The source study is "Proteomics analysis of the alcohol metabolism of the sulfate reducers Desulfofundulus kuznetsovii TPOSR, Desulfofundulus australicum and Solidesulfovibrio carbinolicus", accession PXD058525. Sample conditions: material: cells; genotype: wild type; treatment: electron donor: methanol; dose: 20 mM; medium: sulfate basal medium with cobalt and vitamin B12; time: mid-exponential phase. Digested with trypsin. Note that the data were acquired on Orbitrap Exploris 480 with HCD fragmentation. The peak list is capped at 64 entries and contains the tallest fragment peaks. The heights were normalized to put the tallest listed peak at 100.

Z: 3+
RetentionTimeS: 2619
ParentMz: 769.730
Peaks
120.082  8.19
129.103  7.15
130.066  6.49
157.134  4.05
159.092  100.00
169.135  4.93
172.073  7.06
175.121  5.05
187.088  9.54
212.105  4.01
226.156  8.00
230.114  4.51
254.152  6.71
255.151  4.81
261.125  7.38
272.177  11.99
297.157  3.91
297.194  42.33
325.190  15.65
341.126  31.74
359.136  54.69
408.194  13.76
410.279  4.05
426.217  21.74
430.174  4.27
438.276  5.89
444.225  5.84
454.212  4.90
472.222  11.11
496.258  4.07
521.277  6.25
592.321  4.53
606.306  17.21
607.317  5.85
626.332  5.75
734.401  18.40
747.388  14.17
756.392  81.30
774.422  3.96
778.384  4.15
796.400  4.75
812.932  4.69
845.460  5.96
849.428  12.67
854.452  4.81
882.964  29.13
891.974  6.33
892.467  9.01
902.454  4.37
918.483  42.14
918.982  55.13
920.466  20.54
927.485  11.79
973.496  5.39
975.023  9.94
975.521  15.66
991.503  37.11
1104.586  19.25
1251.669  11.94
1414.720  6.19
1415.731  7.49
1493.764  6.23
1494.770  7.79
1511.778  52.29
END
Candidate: GDWIAGT[Dehydrated]IPYFIAADKGGMVSR
Estimated confidence: 90%
Theoretical neutral mass: 2306.1518 Da
Share of listed intensity explained: 79%
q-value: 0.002
Protein match: Uncharacterized protein (C3Y92_01315, A0A4P6HLI5)
Location: 36-57
Order taken from the database: G1-W3, G17-S21
Assigned peaks: 120.082 = immonium F, 159.092 = immonium W, 175.121 = y1, 212.105 = internal-AGT[Dehydrated], 254.152 = internal-GT[Dehydrated]I, 261.125 = internal-PY, 325.190 = internal-IAGT[Dehydrated], 341.126 = b3-H2O, 359.136 = b3, 408.194 = internal-PYF, 444.225 = a4, 454.212 = b4-H2O, 472.222 = b4, 496.258 = y10^2+, 521.277 = internal-IPYF, 606.306 = y6, 626.332 = y12^2+, 734.401 = y7, 747.388 = y14-H2O^2+, 756.392 = y14^2+, 796.400 = b8, 812.932 = y15^2+, 849.428 = y8, 854.452 = y16^2+, 882.964 = y17^2+, 902.454 = y9-H2O, 918.483 = y18^2+, 918.982 = y18^2+ 13C, 920.466 = y9, 973.496 = y10-H2O, 975.023 = y19^2+, 975.521 = y19^2+ 13C, 991.503 = y10, 1104.586 = y11, 1251.669 = y12, 1414.720 = y13, 1415.731 = y13 13C, 1493.764 = y14-H2O, 1494.770 = y14-H2O 13C, 1511.778 = y14